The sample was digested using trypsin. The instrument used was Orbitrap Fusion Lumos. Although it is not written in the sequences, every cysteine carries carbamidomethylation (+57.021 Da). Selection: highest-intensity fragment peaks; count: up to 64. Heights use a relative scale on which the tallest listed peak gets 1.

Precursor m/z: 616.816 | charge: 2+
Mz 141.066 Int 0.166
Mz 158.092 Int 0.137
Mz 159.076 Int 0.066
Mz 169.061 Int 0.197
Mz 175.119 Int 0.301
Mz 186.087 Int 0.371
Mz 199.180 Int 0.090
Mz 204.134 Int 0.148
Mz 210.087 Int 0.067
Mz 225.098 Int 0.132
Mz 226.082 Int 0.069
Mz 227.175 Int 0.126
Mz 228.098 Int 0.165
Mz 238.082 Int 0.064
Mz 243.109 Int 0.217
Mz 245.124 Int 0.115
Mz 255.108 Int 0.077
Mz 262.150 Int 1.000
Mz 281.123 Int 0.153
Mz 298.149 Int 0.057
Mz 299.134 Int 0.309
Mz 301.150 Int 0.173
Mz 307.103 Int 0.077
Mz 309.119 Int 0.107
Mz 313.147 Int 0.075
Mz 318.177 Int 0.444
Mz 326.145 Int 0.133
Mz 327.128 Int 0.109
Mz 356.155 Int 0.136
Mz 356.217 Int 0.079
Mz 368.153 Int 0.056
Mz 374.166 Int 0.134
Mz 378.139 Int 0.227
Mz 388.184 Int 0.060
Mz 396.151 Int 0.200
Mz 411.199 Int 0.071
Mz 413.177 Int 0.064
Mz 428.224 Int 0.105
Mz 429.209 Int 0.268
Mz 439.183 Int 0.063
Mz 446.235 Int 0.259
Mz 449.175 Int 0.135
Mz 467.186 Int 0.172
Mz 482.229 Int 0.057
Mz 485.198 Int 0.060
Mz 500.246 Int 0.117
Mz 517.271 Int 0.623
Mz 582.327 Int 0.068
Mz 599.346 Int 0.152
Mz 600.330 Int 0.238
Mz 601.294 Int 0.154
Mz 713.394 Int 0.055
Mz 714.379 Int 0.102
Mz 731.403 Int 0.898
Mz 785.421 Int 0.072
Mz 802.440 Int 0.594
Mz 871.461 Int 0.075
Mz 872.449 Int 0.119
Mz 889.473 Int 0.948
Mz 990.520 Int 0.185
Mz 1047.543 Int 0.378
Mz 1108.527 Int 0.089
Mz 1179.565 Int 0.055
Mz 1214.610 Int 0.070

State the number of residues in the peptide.
13 residues in total.

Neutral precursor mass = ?
Taking the proton mass 1.00728 off the m/z and then multiplying by 2 gives 1231.617 Da.

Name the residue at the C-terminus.
Lysine (K).

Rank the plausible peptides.
  ANGTSALTAQNGK (0.99)

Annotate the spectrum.
204.13 y2, 318.18 y3, 446.24 y4, 517.27 y5, 731.40 y7, 802.44 y8, 889.47 y9, 990.52 y10, 1047.54 y11, 186.09 b2, 243.11 b3, 301.15 y3-NH3, 428.22 y4-H2O, 429.21 y4-NH3, 500.25 y5-NH3, 601.29 y6-NH3, 713.39 y7-H2O, 714.38 y7-NH3, 785.42 y8-NH3, 871.46 y9-H2O, 872.45 y9-NH3, 169.06 b2-NH3, 225.10 b3-H2O, 226.08 b3-NH3, 326.15 b4-H2O, 327.13 b4-NH3, 413.18 b5-H2O, 485.20 b6-NH3, 158.09 a2, 141.07 GT-H2O internal, 159.08 GT internal

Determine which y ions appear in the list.
y2, y3, y4, y5, y7, y8, y9, y10 and y11.

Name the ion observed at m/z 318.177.
That peak, m/z 318.177, is y3: the last 3 residues (NGK), charge 1+.